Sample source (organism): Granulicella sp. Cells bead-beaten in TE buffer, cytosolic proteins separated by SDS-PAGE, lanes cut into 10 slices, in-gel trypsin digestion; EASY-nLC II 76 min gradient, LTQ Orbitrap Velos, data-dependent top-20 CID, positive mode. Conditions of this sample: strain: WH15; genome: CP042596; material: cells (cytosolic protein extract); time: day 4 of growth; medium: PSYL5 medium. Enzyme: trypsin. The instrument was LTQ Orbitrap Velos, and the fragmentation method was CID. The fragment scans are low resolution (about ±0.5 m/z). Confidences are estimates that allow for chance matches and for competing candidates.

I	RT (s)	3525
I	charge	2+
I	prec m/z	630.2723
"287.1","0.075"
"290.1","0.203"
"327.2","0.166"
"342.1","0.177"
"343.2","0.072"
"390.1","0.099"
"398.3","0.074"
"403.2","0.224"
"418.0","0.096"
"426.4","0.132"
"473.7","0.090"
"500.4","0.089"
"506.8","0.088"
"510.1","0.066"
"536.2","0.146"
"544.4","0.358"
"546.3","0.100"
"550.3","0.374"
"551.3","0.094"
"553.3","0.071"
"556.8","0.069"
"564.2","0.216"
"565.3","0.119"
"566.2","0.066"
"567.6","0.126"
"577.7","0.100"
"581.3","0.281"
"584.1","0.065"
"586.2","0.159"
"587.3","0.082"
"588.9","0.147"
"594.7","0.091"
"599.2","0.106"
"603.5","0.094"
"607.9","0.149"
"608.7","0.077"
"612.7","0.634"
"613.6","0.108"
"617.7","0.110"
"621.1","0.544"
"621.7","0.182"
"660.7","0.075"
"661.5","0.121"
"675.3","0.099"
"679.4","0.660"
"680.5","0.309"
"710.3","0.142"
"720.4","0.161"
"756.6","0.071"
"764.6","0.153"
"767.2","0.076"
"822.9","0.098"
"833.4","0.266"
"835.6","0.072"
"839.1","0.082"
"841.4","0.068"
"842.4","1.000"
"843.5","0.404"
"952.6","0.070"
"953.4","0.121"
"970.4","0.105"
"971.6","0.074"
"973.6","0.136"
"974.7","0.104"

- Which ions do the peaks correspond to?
  m/z 290.1: y2 +DR
m/z 403.2: y3 +L
m/z 550.3: y4 +F
m/z 679.4: y5 +E
m/z 842.4: y6 +Y
m/z 973.6: y7 +M
m/z 544.4: y8^2 +N
m/z 287.1: b3 +GDN
m/z 581.3: b5 +MY
m/z 710.3: b6 +E
m/z 970.4: b8 +FL
m/z 564.2: b5-NH3
m/z 953.4: b8-NH3
m/z 390.1: a4
m/z 621.1: precursor-H2O^2
m/z 551.3: y4 M+1
m/z 680.5: y5 M+1
m/z 843.5: y6 M+1
m/z 971.6: b8 M+1
m/z 974.7: y7 M+1

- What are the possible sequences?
  GDNMYEFLDR
How sure: confident, 99%
Lower-ranked matches: -

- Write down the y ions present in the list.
  y2, y3, y4, y5, y6, y7 and y8.